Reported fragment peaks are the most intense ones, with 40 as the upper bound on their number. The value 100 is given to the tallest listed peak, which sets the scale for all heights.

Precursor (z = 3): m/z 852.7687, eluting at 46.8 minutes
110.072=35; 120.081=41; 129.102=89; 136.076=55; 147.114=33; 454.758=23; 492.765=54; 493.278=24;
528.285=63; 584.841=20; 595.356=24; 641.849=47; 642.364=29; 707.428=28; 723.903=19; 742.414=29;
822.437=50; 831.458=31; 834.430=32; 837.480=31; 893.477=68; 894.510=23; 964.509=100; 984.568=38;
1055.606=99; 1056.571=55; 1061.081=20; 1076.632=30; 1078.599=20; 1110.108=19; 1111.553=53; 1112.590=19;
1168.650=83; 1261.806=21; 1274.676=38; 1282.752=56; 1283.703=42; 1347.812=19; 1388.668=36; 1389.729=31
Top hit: FPNRLNLEAINYM(ox)AADGDFKIK - probable
Modified residues: oxidation on M13 | Chemical formula: C115H178N30O34S | Mass error: +0.0 ppm | Precursor neutral mass: 2555.284 Da
Explained peaks: 120.081 is immonium F; 129.102 is y1-H2O; 136.076 is immonium Y; 147.114 is y1; 492.765 is b8(2+); 528.285 is b9(2+); 641.849 is b11(2+); 822.437 is y7; 837.480 is b7-H2O; 893.477 is y8; 964.509 is y9; 1111.553 is y10; 1168.650 is b10; 1388.668 is y12

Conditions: The sample analysed here came from Homo sapiens. The digest was prepared with trypsin. MS2 fragmentation method: HCD.